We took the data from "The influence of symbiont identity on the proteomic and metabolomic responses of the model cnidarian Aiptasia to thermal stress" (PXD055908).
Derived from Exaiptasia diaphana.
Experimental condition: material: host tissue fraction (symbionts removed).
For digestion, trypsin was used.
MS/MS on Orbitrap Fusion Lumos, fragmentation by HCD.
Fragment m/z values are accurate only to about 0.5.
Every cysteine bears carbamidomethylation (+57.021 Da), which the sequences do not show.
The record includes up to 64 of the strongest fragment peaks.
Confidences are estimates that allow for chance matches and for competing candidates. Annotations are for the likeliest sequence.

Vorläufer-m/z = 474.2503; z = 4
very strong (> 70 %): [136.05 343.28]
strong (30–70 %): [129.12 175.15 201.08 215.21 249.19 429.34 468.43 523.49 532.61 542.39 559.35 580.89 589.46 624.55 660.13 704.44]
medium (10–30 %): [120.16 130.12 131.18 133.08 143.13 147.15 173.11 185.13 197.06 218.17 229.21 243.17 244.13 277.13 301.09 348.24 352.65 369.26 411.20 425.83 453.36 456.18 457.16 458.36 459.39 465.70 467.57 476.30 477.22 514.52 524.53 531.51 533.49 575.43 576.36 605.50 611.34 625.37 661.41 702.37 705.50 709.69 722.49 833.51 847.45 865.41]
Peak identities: 147.15 -> y1, 218.17 -> y2, 465.70 -> y8^2+, 523.49 -> y9^2+, 580.89 -> y10^2+, 624.55 -> y11^2+, 660.13 -> y12^2+, 709.69 -> y13^2+, 277.13 -> b2, 348.24 -> b3, 477.22 -> b4, 576.36 -> b5, 611.34 -> b11^2+, 129.12 -> y1-H2O, 249.19 -> a2, 136.05 -> imm Y
Leading candidate: YLAEVASDDEKKDVIAK [99%]
PTMs: none
Elemental formula: C83H136N20O30
Theoretical neutral mass: 1892.9731 Da
Intensity explained: 31%
Cleavages seen: 11 of 16
Protein: 14-3-3 domain-containing protein (A0A913XGI1)
Position in protein: 132-148
Organism: Exaiptasia diaphana
Observed mass: 1892.972 Da
Order taken from the database: Y1-L2, E10-K11, K12-I15